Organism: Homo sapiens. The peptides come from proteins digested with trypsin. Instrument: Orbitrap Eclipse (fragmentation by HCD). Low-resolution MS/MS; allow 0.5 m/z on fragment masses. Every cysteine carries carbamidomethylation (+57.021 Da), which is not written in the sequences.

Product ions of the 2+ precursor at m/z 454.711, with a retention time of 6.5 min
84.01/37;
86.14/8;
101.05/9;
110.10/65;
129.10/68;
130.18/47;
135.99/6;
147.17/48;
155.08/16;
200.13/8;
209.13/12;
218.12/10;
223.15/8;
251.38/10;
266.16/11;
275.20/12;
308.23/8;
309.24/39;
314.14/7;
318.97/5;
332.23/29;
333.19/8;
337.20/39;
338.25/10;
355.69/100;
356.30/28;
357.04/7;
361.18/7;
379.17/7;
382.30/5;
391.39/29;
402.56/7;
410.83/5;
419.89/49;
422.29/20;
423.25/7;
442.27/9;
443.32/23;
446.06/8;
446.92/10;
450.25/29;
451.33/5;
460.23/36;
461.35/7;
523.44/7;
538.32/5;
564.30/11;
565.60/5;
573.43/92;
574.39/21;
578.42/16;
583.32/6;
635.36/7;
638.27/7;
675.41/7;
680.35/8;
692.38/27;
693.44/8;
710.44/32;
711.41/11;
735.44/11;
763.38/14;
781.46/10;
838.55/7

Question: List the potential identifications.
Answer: QSDQMTAK - 0.99

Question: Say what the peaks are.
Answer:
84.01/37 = unassigned;
86.14/8 = unassigned;
101.05/9 = a1;
110.10/65 = unassigned;
129.10/68 = y1-H2O;
130.18/47 = unassigned;
135.99/6 = unassigned;
147.17/48 = y1;
155.08/16 = unassigned;
200.13/8 = y2-H2O;
209.13/12 = unassigned;
218.12/10 = y2;
223.15/8 = unassigned;
251.38/10 = unassigned;
266.16/11 = unassigned;
275.20/12 = unassigned;
308.23/8 = unassigned;
309.24/39 = unassigned;
314.14/7 = b3-NH3;
318.97/5 = unassigned;
332.23/29 = unassigned;
333.19/8 = unassigned;
337.20/39 = unassigned;
338.25/10 = unassigned;
355.69/100 = unassigned;
356.30/28 = unassigned;
357.04/7 = unassigned;
361.18/7 = unassigned;
379.17/7 = unassigned;
382.30/5 = unassigned;
391.39/29 = unassigned;
402.56/7 = unassigned;
410.83/5 = unassigned;
419.89/49 = unassigned;
422.29/20 = unassigned;
423.25/7 = unassigned;
442.27/9 = b4-NH3;
443.32/23 = unassigned;
446.06/8 = p-H2O²⁺;
446.92/10 = unassigned;
450.25/29 = y4;
451.33/5 = y4 13C;
460.23/36 = unassigned;
461.35/7 = unassigned;
523.44/7 = unassigned;
538.32/5 = unassigned;
564.30/11 = unassigned;
565.60/5 = unassigned;
573.43/92 = unassigned;
574.39/21 = unassigned;
578.42/16 = y5;
583.32/6 = unassigned;
635.36/7 = unassigned;
638.27/7 = unassigned;
675.41/7 = y6-H2O;
680.35/8 = unassigned;
692.38/27 = unassigned;
693.44/8 = unassigned;
710.44/32 = unassigned;
711.41/11 = unassigned;
735.44/11 = unassigned;
763.38/14 = y7-NH3;
781.46/10 = unassigned;
838.55/7 = unassigned